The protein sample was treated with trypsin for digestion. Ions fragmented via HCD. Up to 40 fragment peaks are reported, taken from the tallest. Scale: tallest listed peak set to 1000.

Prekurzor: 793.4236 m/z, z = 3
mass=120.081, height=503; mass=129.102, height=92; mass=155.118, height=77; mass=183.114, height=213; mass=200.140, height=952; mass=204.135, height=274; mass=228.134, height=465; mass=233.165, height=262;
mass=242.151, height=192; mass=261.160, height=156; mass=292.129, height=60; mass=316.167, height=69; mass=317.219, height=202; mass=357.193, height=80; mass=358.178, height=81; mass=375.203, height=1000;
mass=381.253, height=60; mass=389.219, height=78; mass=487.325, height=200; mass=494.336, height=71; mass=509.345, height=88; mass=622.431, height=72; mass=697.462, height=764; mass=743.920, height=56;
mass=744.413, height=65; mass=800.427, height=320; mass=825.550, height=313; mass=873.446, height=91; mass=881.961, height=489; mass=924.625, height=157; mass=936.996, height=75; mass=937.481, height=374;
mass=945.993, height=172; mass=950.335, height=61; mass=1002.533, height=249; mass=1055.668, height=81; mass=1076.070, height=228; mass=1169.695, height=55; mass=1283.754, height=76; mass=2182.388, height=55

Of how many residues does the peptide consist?
21 amino acid residues.

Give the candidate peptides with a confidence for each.
NLFLQYNSDNNMVKPLGLLGK (near certain)

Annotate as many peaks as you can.
204.135: y2 | 317.219: y3 | 487.325: y5 | 697.462: y7 | 825.550: y8 | 924.625: y9 | 1055.668: y10 | 1283.754: y12 | 800.427: y15(2+) | 881.961: y16(2+) | 945.993: y17(2+) | 1002.533: y18(2+) | 1076.070: y19(2+) | 228.134: b2 | 375.203: b3 | 129.102: y1-H2O | 873.446: y16-NH3(2+) | 357.193: b3-H2O | 358.178: b3-NH3 | 200.140: a2 | 233.165: int(LF-CO) | 242.151: int(LQ) | 261.160: int(LF) | 292.129: int(QY) | 381.253: int(PLGL) | 389.219: int(FLQ) | 494.336: int(PLGLL) | 120.081: imm F